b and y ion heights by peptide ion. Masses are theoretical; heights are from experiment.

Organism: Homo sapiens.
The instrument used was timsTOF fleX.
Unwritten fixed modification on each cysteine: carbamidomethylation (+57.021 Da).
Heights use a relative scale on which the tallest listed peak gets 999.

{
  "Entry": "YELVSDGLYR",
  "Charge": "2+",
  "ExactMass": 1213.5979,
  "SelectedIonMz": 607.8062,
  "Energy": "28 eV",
  "mz": [293.113, 406.197, 505.266, 508.288, 592.298, 623.315, 707.325, 710.347, 809.415, 922.499, 1051.542],
  "intensity": [634, 688, 473, 365, 401, 347, 221, 999, 873, 718, 161],
  "annotation": ["b2", "b3", "b4", "y4", "b5", "y5", "b6", "y6", "y7", "y8", "y9"]
}

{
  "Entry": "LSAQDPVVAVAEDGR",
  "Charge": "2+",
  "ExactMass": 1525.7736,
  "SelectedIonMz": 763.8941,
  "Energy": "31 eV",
  "mz": [347.167, 400.219, 476.210, 515.246, 547.247, 646.315, 711.367, 717.353, 810.436, 816.421, 881.473, 915.489, 980.541, 1012.542, 1127.569, 1180.621, 1255.628, 1295.648, 1413.697],
  "intensity": [500, 617, 519, 999, 607, 617, 725, 685, 744, 509, 392, 842, 470, 548, 509, 137, 382, 343, 196],
  "annotation": ["y3", "b4", "y4", "b5", "y5", "y6", "b7", "y7", "b8", "y8", "b9", "y9", "b10", "y10", "y11", "b12", "y12", "b13", "y14"]
}

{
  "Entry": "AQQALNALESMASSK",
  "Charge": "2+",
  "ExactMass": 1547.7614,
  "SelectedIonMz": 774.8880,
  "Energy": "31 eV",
  "mz": [321.177, 392.214, 399.199, 610.286, 697.363, 739.329, 810.447, 852.413, 923.450, 939.489, 1037.493, 1150.577, 1157.562, 1221.614],
  "intensity": [865, 690, 649, 587, 721, 711, 185, 999, 422, 690, 371, 525, 474, 340],
  "annotation": ["y3", "y4", "b4", "y6", "b7", "y7", "b8", "y8", "y9", "b9", "y10", "y11", "b11", "y12"]
}

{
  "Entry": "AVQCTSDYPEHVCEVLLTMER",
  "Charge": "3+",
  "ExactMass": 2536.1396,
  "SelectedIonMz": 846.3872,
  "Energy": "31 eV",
  "mz": [431.247, 459.202, 536.250, 560.250, 625.318, 649.334, 762.309, 762.418, 806.895, 838.838, 888.372, 888.426, 925.372, 945.940, 989.456, 1039.980, 1117.500, 1119.995, 1150.559, 1151.467, 1184.024, 1288.526],
  "intensity": [686, 434, 908, 888, 999, 646, 565, 252, 323, 626, 747, 919, 555, 555, 939, 666, 293, 282, 91, 202, 282, 192],
  "annotation": ["y7++", "b4", "y4", "b5", "y10++", "y5", "b7", "y6", "y13++", "b14++", "b15++", "y14++", "b8", "y15++", "y16++", "y17++", "b19++", "y18++", "y9", "b10", "y19++", "b11"]
}

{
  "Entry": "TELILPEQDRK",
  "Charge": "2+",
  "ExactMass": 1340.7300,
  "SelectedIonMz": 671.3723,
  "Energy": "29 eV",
  "mz": [344.182, 457.266, 546.299, 570.350, 772.395, 885.479, 998.563, 1039.531, 1111.647],
  "intensity": [999, 469, 619, 455, 679, 415, 75, 143, 347],
  "annotation": ["b3", "b4", "y4", "b5", "y6", "y7", "y8", "b9", "y9"]
}

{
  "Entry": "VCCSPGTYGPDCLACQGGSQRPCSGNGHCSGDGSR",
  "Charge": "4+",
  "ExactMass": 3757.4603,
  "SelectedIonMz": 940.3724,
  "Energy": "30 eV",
  "mz": [260.106, 420.137, 507.169, 925.354, 966.893, 982.376, 1110.938, 1146.456],
  "intensity": [701, 999, 765, 361, 999, 404, 414, 691],
  "annotation": ["b2", "b3", "b4", "b8", "y19++", "b9", "y21++", "y22++"]
}

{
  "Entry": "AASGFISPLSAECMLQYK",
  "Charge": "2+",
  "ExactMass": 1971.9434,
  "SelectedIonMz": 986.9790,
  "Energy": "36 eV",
  "mz": [434.203, 438.235, 547.287, 551.319, 634.320, 682.359, 731.372, 842.390, 844.456, 971.432, 1002.525, 1042.470, 1242.586, 1339.638, 1426.671, 1539.755],
  "intensity": [555, 658, 538, 862, 999, 282, 768, 410, 410, 435, 230, 205, 376, 478, 256, 282],
  "annotation": ["b5", "y3", "b6", "y4", "b7", "y5", "b8", "y6", "b9", "y7", "b11", "y8", "y10", "y11", "y12", "y13"]
}

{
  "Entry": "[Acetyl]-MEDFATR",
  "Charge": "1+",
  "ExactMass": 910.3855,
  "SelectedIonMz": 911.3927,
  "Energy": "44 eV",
  "mz": [276.167, 303.101, 494.272, 565.196, 636.233],
  "intensity": [984, 999, 500, 470, 646],
  "annotation": ["y2", "b2", "y4", "b4", "b5"]
}

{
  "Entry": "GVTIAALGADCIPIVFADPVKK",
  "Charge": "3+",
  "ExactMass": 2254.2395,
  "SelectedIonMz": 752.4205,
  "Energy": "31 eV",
  "mz": [258.145, 371.229, 471.329, 513.303, 626.387, 683.409, 693.894, 786.926, 804.461, 815.437, 871.979, 903.530, 907.498, 943.016, 1050.082],
  "intensity": [596, 503, 372, 999, 681, 441, 387, 589, 658, 960, 565, 503, 619, 527, 279],
  "annotation": ["b3", "b4", "y4", "b6", "b7", "b8", "y12++", "y14++", "y7", "y15++", "y16++", "y8", "y17++", "y18++", "y20++"]
}

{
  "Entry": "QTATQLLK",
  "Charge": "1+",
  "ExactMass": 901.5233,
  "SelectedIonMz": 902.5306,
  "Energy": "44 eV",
  "mz": [301.151, 402.198, 501.340, 530.257, 602.387, 643.341, 673.424, 756.425, 774.472],
  "intensity": [685, 999, 431, 431, 872, 676, 470, 627, 401],
  "annotation": ["b3", "b4", "y4", "b5", "y5", "b6", "y6", "b7", "y7"]
}

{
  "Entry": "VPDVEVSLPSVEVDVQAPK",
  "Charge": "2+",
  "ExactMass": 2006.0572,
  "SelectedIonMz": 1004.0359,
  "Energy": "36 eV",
  "mz": [542.330, 639.335, 839.451, 1168.621, 1251.647, 1368.737, 1596.848],
  "intensity": [688, 545, 999, 532, 506, 454, 117],
  "annotation": ["y5", "b6", "b8", "y11", "b12", "y13", "y15"]
}